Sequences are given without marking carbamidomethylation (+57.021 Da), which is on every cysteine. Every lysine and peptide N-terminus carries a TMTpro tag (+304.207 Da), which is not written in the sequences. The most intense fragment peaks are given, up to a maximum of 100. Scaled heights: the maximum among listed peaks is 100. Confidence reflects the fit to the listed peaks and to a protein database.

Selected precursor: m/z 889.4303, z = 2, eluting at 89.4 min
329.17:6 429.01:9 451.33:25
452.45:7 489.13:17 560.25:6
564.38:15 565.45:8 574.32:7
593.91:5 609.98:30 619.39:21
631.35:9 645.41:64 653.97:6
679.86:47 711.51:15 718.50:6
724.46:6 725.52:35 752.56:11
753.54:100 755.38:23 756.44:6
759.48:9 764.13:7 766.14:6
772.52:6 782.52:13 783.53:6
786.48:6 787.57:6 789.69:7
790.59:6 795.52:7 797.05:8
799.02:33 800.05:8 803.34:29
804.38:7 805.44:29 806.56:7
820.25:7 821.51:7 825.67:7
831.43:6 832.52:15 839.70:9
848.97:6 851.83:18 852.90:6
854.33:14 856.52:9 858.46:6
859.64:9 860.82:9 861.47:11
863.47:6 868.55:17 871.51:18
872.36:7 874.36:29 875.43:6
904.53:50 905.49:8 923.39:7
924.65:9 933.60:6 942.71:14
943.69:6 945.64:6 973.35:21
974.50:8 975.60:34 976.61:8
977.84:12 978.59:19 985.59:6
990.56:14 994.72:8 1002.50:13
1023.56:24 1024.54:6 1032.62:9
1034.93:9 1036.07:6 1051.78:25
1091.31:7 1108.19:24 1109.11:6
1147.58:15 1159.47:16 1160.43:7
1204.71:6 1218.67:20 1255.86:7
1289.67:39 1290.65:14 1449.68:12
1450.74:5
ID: SNIWVAGDAACFY 0.99
Mods: only the fixed ones | Elemental formula: C75[13C]7H117N17[15N]2O23S | Theoretical neutral mass: 1776.8466 Da | Intensity explained: 31% | Source protein: Apoptosis-inducing factor 1, mitochondrial (AIFM1, O95831) | Species: Homo sapiens | Observed mass: 1776.846 Da | Order taken from the database: S1-I3, F12-Y13
Marked peaks: 904.53 -> b5, 1289.67 -> b10, 975.60 -> b6, 803.34 -> y7, 805.44 -> b4, 874.36 -> y8, 619.39 -> b3, 973.35 -> y9, 1218.67 -> b9, 489.13 -> y3, 1159.47 -> y10, 1147.58 -> b8, 1290.65 -> b10 iso1, 1449.68 -> b11, 631.35 -> y5, 1032.62 -> b7, 976.61 -> b6 iso1, 974.50 -> y9 iso1, 905.49 -> b5 iso1, 806.56 -> b4 iso1, 1160.43 -> y10 iso1, 804.38 -> y7 iso1, 560.25 -> y4, 329.17 -> y2, 875.43 -> y8 iso1, 1450.74 -> b11 iso1

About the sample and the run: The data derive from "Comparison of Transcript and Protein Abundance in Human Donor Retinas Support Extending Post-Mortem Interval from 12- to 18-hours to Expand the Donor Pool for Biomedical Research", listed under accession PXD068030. The sample was sourced from Homo sapiens. Conditions of this sample: material: retina (macular punch inferior to fovea); mixed in multiplex: post-mortem interval 12 h and 18 h, 7 donors; fraction: high pH fraction 26% acetonitrile. Enzyme: trypsin. The peptide ions were fragmented by CID; the mass spectrometer was Orbitrap Eclipse. Fragment m/z values are accurate only to about 0.5.